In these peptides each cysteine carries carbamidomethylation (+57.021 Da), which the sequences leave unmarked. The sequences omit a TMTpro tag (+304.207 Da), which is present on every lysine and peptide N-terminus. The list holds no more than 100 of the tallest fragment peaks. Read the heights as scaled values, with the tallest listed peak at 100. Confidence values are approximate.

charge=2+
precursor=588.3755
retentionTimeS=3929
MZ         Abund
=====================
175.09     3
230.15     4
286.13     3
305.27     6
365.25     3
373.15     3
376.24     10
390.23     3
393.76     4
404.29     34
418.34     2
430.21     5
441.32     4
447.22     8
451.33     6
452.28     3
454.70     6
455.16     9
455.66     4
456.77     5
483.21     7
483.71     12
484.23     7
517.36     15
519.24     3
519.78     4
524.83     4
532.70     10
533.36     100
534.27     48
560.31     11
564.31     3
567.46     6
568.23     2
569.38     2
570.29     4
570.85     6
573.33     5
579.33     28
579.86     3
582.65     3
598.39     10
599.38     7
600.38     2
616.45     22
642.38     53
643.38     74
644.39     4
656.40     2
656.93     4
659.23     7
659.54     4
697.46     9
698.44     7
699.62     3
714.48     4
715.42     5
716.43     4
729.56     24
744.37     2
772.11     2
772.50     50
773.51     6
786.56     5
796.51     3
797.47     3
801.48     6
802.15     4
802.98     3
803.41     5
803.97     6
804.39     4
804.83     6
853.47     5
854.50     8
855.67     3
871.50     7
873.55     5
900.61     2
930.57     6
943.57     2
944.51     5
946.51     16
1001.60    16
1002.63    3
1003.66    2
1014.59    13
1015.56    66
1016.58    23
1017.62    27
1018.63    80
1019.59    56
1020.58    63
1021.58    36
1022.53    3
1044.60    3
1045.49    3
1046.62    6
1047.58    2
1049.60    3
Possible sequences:
1. VLVIGSGAR - 99%
Modified residues: only the fixed ones; Precursor error: +0.5 ppm; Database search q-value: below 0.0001; Taxon: Streptomyces formicae; Neutral mass: 1174.736 Da
Fragment ions: 175.09: y(1)+ | 390.23: y(4)+ | 447.22: y(5)+ | 560.31: y(6)+ | 772.50: y(8)+ | 404.29: b(1)+ | 517.36: b(2)+ | 616.45: b(3)+ | 729.56: b(4)+ | 786.56: b(5)+ | 873.55: b(6)+ | 930.57: b(7)+ | 1001.60: b(8)+ | 286.13: y(3)-NH3+ | 373.15: y(4)-NH3+ | 430.21: y(5)-NH3+ | 642.38: y(7)-NH3+ | 598.39: b(3)-H2O+ | 376.24: a(1)+ | 579.33: precursor-H2O++ | 773.51: y(8)+ 13C | 1002.63: b(8)+ 13C

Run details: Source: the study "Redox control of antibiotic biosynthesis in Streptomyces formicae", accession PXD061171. Derived from Streptomyces formicae. Conditions of this sample: material: whole-cell biomass; medium: SFM agar; time: 5 days growth. Protease used: trypsin. Which instrument and fragmentation? Orbitrap Eclipse and CID. The fragment scans are low resolution (about ±0.5 m/z).